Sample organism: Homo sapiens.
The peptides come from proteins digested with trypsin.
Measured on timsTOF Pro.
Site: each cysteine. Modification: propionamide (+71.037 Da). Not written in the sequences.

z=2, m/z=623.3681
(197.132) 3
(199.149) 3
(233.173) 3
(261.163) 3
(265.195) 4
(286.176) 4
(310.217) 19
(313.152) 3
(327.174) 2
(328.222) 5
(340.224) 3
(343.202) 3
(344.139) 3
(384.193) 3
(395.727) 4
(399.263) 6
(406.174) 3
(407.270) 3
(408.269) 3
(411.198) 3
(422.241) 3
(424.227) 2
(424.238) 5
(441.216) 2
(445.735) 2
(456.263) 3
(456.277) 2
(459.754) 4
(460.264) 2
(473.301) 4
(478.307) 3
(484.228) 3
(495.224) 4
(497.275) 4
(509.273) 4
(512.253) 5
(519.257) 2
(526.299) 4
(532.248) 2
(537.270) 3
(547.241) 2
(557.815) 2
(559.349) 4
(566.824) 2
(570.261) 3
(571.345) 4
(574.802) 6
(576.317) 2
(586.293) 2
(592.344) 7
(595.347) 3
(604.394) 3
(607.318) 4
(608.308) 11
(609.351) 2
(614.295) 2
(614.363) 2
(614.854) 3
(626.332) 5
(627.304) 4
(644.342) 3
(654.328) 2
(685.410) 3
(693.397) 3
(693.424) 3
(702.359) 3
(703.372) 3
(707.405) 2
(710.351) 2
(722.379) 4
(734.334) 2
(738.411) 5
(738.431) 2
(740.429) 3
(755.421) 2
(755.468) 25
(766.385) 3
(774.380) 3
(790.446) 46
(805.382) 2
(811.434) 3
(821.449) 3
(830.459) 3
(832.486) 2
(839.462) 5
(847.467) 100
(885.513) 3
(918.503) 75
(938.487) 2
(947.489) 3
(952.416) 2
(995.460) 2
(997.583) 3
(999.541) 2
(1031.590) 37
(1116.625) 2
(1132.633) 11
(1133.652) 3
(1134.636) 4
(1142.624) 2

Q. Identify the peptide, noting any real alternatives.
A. ITLAGPTNAIFK (confidence 99%)

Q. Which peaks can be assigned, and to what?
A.
847.467  y8
918.503  y9
790.446  y7
1031.590  y10
310.217  b3-H2O
1132.633  y11
592.344  y5
399.263  b4
424.238  y8++
328.222  b3
839.462  b9
497.275  internal PTNAI
395.727  y7++
459.754  y9++
286.176  internal TLA
821.449  b9-H2O
693.397  y6
197.132  b2-H2O
407.270  y3
614.854  precursor-NH3++
644.342  internal PTNAIF
313.152  internal PTN
478.307  y4
557.815  y11-H2O++
566.824  y11++
614.363  precursor-H2O++
456.277  b5

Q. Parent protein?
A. Poly(rC)-binding protein 2 (PCBP2, Q15366), residues 59 to 70.

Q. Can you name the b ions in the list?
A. b3, b4, b5 and b9.